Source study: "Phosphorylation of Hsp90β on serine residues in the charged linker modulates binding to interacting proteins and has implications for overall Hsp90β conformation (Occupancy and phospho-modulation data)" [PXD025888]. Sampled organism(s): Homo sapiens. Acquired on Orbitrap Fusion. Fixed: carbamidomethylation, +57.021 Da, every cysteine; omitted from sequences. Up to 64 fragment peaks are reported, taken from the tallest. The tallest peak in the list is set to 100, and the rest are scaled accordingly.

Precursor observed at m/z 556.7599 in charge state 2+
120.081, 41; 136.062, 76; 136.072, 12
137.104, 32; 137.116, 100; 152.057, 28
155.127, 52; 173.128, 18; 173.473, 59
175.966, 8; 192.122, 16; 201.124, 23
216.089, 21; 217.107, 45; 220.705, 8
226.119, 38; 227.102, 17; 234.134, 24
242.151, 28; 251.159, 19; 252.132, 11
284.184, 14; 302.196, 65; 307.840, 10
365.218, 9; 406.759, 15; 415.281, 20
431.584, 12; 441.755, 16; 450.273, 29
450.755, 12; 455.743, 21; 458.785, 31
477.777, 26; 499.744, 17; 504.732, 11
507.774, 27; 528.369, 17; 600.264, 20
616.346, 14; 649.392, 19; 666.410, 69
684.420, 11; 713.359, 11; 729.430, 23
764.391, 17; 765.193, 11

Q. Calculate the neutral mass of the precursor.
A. The m/z less the proton mass (1.00728), all multiplied by 2, is 1111.505 Da.

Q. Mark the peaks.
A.
- 155.127: y1+ +K[+8.0142]
- 302.196: y2+ +F
- 415.281: y3+ +L
- 528.369: y4+ +L
- 499.744: y7++ +K[+8.0142]S[+79.9663]S[+79.9663]
- 251.159: b2+ +NK[+8.0142]
- 137.116: y1-H2O+
- 284.184: y2-H2O+
- 764.391: y6-H3PO4+
- 450.755: y7-H3PO4++
- 234.134: b2-NH3+
- 600.264: b5-H3PO4+
- 713.359: b6-H3PO4+
- 507.774: prec-H3PO4++
- 120.081: immonium F

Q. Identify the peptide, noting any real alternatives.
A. NK[+8.0142]S[+79.9663]S[+79.9663]LLFK[+8.0142]
How sure: 0.99

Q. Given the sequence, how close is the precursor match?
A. The m/z should be 556.7598 in theory, so the error is +0.2 ppm.

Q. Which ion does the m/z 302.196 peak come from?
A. The peak at m/z 302.196 is the ion y2+, which here means the last 2 residues (FK), charge 1+.

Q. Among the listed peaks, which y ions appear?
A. y1, y2, y3, y4 and y7.